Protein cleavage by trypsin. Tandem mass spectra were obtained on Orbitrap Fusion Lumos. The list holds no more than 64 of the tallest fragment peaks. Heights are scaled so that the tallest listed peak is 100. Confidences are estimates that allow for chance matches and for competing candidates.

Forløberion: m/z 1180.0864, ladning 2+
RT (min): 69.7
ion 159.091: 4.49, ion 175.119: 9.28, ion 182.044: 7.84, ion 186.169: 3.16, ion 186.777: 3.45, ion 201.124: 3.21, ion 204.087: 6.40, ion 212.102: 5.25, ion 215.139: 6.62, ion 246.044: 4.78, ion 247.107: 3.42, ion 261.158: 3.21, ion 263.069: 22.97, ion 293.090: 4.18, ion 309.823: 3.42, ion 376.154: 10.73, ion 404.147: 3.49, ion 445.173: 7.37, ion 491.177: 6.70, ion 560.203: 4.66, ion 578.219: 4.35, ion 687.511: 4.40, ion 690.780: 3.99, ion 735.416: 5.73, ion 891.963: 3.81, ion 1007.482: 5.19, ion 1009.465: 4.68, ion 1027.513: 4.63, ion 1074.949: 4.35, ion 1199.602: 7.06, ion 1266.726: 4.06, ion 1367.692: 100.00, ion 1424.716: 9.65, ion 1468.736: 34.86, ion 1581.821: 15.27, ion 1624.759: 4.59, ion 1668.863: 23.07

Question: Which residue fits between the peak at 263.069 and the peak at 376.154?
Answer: Subtraction gives 113.085, which matches the residue mass of leucine or isoleucine (L/I) (113.084).

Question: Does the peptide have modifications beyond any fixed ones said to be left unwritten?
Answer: Yes. On the peptide: oxidation on M2.

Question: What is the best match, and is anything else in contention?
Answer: DM[Oxidation]IDSLSLTPATAYETFAAVAR, 90%

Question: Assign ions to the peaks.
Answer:
175.12: y1
735.42: y7
1027.51: y9
1199.60: y11
1367.69: y13
1468.74: y14
1581.82: y15
1668.86: y16
263.07: b2
376.15: b3
491.18: b4
578.22: b5
1624.76: b15
560.20: b5-H2O
201.12: int. SL
215.14: int. LT

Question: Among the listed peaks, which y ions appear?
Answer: y1, y7, y9, y11, y13, y14, y15 and y16.

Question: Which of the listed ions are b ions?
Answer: b2, b3, b4, b5 and b15.

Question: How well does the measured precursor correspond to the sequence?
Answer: With a calculated m/z of 1180.0779, the error comes to +7.2 ppm.

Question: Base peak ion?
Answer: What appears at m/z 1367.692 is y13, namely the last 13 residues (PATAYETFAAVAR), charge 1+.